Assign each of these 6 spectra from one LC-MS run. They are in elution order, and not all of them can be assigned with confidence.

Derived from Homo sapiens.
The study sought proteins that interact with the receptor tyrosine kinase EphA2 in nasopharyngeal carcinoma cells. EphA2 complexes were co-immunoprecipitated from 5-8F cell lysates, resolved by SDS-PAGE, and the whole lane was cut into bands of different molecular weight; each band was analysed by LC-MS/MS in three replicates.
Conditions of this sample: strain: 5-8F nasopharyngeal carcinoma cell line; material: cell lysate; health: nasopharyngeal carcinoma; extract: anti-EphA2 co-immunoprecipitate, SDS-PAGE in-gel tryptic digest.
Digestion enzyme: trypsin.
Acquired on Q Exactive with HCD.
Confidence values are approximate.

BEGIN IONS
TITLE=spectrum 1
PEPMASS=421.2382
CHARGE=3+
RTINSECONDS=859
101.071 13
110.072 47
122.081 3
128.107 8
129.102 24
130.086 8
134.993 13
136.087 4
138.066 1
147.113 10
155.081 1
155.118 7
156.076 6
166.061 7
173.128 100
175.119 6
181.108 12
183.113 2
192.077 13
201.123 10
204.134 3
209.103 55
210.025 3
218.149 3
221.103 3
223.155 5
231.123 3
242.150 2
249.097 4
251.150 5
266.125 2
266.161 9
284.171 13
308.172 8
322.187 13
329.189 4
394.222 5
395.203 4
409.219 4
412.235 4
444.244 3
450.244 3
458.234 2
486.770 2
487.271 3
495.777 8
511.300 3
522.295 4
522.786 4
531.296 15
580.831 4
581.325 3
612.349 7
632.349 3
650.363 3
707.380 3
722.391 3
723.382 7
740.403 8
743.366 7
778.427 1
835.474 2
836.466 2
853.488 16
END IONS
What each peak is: {"147.113": "y1 +K", "284.171": "y2 +H", "511.300": "y4 +VQ", "612.349": "y5 +T", "740.403": "y6 +Q", "853.488": "y7 +L", "495.777": "y8 2+ +H", "531.296": "y9 2+ +A", "580.831": "y10 2+ +V", "201.123": "b2 +TV", "409.219": "b4 +AH", "650.363": "b6 +LQ", "129.102": "y1-H2O", "130.086": "y1-NH3", "266.161": "y2-H2O", "394.222": "y3-H2O", "395.203": "y3-NH3", "722.391": "y6-H2O", "723.382": "y6-NH3", "835.474": "y7-H2O", "836.466": "y7-NH3", "486.770": "y8-H2O 2+", "522.786": "y9-NH3 2+", "183.113": "b2-H2O", "632.349": "b6-H2O", "173.128": "a2", "181.108": "int. AH-CO", "209.103": "int. AH", "223.155": "int. HL-CO", "242.150": "int. LQ", "251.150": "int. HL", "266.125": "int. QH", "308.172": "int. VAH", "322.187": "int. AHL", "450.244": "int. AHLQ", "101.071": "Q immonium", "110.072": "H immonium"}
Call: TVAHLQTVQHK
Estimated probability: 0.99
Chemical formula: C55H92N18O16
Theoretical neutral mass: 1260.6939 Da
Cleavages seen: 9 of 10
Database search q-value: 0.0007
Protein match: Long-chain specific acyl-CoA dehydrogenase, mitochondrial (ACADL, P28330)
Position in protein: 323-333

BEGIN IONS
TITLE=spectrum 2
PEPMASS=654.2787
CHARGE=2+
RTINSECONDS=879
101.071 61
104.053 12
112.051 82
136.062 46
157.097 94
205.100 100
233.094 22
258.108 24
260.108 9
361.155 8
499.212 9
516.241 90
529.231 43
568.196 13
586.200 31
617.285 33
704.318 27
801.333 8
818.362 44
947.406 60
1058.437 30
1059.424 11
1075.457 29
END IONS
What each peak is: {"516.241": "y4", "617.285": "y5 +T", "704.318": "y6 +S", "818.362": "y7 +N", "947.406": "y8 +E", "1075.457": "y9 +Q", "233.094": "b2 +TM", "361.155": "b3 +Q", "499.212": "y4-NH3", "801.333": "y7-NH3", "1058.437": "y9-NH3", "529.231": "y9-H2O 2+", "205.100": "a2", "258.108": "int. QE", "260.108": "int. MQ", "101.071": "Q immonium", "104.053": "M immonium"}
Call: TMQENSTPRED
Estimated probability: 0.99
Chemical formula: C50H82N16O23S
Theoretical neutral mass: 1306.5459 Da
Cleavages seen: 6 of 10
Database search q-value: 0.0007
Protein match: Complement C1s subcomponent (C1S, P09871)
Position in protein: 678-688

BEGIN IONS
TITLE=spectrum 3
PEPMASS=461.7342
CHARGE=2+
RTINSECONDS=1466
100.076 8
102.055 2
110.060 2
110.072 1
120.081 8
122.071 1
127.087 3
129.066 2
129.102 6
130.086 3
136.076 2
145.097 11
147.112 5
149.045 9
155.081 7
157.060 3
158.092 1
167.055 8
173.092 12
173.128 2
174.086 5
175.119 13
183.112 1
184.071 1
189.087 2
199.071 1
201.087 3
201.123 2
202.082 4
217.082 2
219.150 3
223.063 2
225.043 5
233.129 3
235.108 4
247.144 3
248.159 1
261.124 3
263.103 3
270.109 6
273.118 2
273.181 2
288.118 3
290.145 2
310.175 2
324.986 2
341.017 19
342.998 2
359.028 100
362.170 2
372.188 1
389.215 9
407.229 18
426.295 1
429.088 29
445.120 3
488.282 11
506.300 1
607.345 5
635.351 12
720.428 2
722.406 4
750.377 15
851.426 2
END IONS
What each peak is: -
Call: unidentified

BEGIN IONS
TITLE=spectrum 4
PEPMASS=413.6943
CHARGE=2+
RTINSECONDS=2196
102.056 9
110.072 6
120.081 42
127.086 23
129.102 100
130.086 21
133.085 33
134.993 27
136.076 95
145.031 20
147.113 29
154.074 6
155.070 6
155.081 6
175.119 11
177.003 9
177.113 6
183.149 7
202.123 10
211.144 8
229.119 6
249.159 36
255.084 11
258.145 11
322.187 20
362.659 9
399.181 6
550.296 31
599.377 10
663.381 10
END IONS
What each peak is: -
Call: no reliable match

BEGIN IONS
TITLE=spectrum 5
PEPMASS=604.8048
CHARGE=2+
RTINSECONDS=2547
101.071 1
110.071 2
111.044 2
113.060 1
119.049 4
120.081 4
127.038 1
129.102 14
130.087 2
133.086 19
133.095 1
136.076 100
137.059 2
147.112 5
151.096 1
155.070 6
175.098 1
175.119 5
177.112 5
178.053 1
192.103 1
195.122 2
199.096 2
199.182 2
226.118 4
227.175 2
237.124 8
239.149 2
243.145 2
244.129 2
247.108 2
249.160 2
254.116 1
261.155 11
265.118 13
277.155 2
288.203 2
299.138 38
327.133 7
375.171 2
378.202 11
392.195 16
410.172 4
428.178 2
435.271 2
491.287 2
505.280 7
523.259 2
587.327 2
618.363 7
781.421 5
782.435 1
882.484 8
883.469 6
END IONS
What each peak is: {"147.112": "y1 +K", "261.155": "y2 +N", "392.195": "y3 +M", "505.280": "y4 +I", "618.363": "y5 +L", "781.421": "y6 +Y", "327.133": "b2 +YY", "428.178": "b3 +T", "129.102": "y1-H2O", "130.087": "y1-NH3", "243.145": "y2-H2O", "244.129": "y2-NH3", "375.171": "y3-NH3", "410.172": "b3-H2O", "299.138": "a2", "199.182": "int. LI-CO", "227.175": "int. LI", "237.124": "int. YT-CO", "247.108": "int. YT-H2O", "249.160": "int. YL-CO", "265.118": "int. YT", "277.155": "int. YL", "378.202": "int. TYL", "491.287": "int. TYLI", "136.076": "Y immonium"}
Call: YYTYLIMNK
Estimated probability: 0.99
Chemical formula: C58H85N11O15S
Theoretical neutral mass: 1207.5947 Da
Cleavages seen: 7 of 8
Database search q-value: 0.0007
Protein match: Complement C3 (C3, P01024)
Position in protein: 489-497

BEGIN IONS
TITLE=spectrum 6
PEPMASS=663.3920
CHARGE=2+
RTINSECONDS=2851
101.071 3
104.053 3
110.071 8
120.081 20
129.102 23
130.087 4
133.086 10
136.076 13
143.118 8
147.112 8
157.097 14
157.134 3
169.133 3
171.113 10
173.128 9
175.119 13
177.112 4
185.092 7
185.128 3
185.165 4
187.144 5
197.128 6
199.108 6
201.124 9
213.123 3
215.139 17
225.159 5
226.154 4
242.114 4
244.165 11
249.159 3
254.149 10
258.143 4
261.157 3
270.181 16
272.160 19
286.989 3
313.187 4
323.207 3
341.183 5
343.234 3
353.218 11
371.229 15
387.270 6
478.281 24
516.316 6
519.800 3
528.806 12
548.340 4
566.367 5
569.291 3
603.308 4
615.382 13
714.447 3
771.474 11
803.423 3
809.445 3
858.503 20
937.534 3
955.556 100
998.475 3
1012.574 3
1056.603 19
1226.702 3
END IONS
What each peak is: -
Call: unassigned